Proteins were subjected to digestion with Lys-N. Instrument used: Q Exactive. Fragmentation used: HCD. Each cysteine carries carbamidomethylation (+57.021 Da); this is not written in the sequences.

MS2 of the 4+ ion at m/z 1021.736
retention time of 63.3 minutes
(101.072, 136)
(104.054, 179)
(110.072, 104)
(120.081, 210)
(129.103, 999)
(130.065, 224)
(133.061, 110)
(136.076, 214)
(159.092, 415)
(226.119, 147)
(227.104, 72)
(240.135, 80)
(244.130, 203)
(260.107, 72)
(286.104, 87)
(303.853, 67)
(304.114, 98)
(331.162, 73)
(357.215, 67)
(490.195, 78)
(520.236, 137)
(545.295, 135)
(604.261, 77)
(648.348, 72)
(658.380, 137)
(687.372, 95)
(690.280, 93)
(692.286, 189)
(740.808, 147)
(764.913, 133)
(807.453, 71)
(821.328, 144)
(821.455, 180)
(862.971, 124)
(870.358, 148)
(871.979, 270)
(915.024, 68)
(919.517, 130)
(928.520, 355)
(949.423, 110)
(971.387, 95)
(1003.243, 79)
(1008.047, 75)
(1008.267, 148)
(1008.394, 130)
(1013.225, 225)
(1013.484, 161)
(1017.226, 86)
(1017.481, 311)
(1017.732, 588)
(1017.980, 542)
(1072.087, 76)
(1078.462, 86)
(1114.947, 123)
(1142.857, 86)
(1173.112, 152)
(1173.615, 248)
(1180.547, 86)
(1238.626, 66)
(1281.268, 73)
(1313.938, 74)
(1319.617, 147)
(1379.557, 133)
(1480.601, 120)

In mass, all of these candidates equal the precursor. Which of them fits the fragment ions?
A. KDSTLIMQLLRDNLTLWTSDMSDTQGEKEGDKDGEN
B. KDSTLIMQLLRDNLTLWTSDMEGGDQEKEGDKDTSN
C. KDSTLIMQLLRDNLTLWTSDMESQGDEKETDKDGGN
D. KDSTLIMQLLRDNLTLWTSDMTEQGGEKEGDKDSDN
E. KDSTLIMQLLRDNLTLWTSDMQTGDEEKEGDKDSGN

E

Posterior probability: 99%
Peak annotations: 133.061 y1; 520.236 y5; 692.286 y7; 821.328 y8; 949.423 y9; 1078.462 y10; 604.261 y11^2+; 1379.557 y13; 690.280 y13^2+; 1480.601 y14; 740.808 y14^2+; 870.358 y16^2+; 971.387 y18^2+; 1114.947 y20^2+; 1142.857 y30^3+; 1180.547 y31^3+; 244.130 b2; 331.162 b3; 545.295 b5; 658.380 b6; 764.913 b13^2+; 821.455 b14^2+; 871.979 b15^2+; 928.520 b16^2+; 1072.087 b18^2+; 1173.112 b20^2+; 1238.626 b21^2+; 226.119 b2-18; 227.104 b2-17; 862.971 b15-18^2+; 919.517 b16-18^2+; 1017.226 precursor-18^4+; 1017.481 precursor-17^4+; 260.107 int(MQ); 286.104 int(DST-18); 304.114 int(DST); 490.195 int(WTSD); 101.072 Q immonium; 104.054 M immonium; 159.092 W immonium; 1017.732 precursor-17^4+ iso1; 1017.980 precursor-17^4+ iso2; 1173.615 b20^2+ iso1